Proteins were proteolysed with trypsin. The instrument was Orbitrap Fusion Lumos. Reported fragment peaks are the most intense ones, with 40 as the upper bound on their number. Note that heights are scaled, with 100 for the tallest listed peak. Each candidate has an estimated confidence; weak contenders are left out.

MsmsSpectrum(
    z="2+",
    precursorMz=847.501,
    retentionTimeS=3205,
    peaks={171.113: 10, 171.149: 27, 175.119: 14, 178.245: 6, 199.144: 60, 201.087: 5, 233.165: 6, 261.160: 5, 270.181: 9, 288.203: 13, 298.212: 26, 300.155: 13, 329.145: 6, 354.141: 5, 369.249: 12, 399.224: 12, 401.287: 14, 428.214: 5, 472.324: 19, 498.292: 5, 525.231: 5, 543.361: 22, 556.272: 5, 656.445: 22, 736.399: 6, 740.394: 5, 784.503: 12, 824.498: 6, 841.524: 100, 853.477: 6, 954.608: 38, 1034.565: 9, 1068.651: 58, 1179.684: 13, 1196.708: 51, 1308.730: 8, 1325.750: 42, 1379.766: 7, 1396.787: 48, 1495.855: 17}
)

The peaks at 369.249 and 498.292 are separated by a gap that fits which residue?
The peaks are 129.043 apart, matching glutamate (E) with residue mass 129.043.

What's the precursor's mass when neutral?
1692.987 Da; that is (m/z − 1.00728) times 2.

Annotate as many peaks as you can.
internal-VA 171.113
a2 171.149
y1 175.119
b2 199.144
internal-AE 201.087
internal-VVA 270.181
y2 288.203
b3 298.212
internal-VAE 300.155
internal-AEQ 329.145
b4 369.249
internal-VVAE 399.224
y3 401.287
internal-VAEQ 428.214
y4 472.324
b5 498.292
y5 543.361
y6 656.445
b7 740.394
y7 784.503
y8-NH3 824.498
y8 841.524
b8 853.477
y9 954.608
y10 1068.651
y11-NH3 1179.684
y11 1196.708
y12-NH3 1308.730
y12 1325.750
y13-NH3 1379.766
y13 1396.787
y14 1495.855

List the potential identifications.
VVVAEQNLGQLAALLR
Probability: 99%
Could also be: n/a

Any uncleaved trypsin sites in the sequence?
Missed cleavages: none.

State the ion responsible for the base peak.
Peak m/z 841.524 -> y8: the last 8 residues (GQLAALLR), charge 1+.

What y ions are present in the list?
y1, y2, y3, y4, y5, y6, y7, y8, y9, y10, y11, y12, y13 and y14.

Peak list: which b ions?
b2, b3, b4, b5, b7 and b8.